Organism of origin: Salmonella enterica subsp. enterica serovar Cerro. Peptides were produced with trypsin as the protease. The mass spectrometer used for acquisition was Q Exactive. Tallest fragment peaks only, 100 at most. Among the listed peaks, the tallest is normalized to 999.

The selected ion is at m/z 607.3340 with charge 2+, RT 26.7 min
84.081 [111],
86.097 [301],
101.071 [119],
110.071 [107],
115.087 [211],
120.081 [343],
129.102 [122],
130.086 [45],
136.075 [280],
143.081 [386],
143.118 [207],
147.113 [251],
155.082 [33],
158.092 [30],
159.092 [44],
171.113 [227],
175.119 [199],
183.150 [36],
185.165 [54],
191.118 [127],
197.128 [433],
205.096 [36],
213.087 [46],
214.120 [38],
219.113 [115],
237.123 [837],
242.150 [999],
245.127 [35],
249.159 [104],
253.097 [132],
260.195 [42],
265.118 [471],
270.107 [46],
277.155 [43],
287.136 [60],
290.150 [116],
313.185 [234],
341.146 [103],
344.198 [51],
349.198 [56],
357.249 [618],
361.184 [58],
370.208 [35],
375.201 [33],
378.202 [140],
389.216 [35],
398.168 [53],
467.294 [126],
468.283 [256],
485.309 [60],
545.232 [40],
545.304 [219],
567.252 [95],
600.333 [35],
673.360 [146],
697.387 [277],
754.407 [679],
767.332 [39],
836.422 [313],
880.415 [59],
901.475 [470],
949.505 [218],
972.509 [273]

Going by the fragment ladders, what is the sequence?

Neutral mass 1212.653 Da (precursor m/z 607.3340, 2+).

Starting from water plus a proton (19.018), the y series reads from the C-terminus:
y1 147.113: +128.095 = K
y2 260.195: +113.082 = L/I
y3 357.249: +97.054 = P
y4 485.309: +128.060 = Q
y5 600.333: +115.024 = D
y6 697.387: +97.054 = P
y7 754.407: +57.020 = G
y8 901.475: +147.068 = F
y9 972.509: +71.034 = A
Between the last y ion and the whole peptide (MH+): 241.15 = a gap (could be L/I + Q, in either order)

b-ion series, N-terminus onward, starting at 1.007 (a proton):
b2 143.081: +142.074 = perhaps A + A
b3 242.150: +99.069 = V
b4 313.185: +71.035 = A

So far the sequence reads {142.074}VAFGPDQPLK, with masses in place of the unread parts. Mass does not tell L from I, so L stands for either.

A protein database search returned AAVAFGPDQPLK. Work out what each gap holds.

142.074 Da is AA, whose residues add up to 142.074.
The peptide's calculated mass is 1212.650 Da.

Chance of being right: 99%
Labelled peaks:
mz,ion
84.081,imm(K-NH3)
86.097,imm(L/I)
101.071,imm(Q)
115.087,a2
120.081,imm(F)
129.102,y1-H2O
130.086,y1-NH3
143.081,b2
143.118,AV-CO internal
147.113,y1
155.082,GP internal
171.113,AV internal
191.118,AF-CO internal
205.096,FG internal
213.087,PD internal
219.113,AF internal
242.150,b3
260.195,y2
270.107,GPD internal
313.185,b4
341.146,PDQ internal
349.198,y6++
357.249,y3
389.216,AVAF internal
398.168,GPDQ internal
467.294,y4-H2O
468.283,y4-NH3
485.309,y4
600.333,y5
697.387,y6
754.407,y7
901.475,y8
972.509,y9
Further peaks fit a co-eluting peptide: TYLYQGIAER/2 at m/z 607.31, with y1 175.119, b2 265.118, y3 375.201, b3 378.202, y5 545.304, y6 673.360, y7 836.422, y8 949.505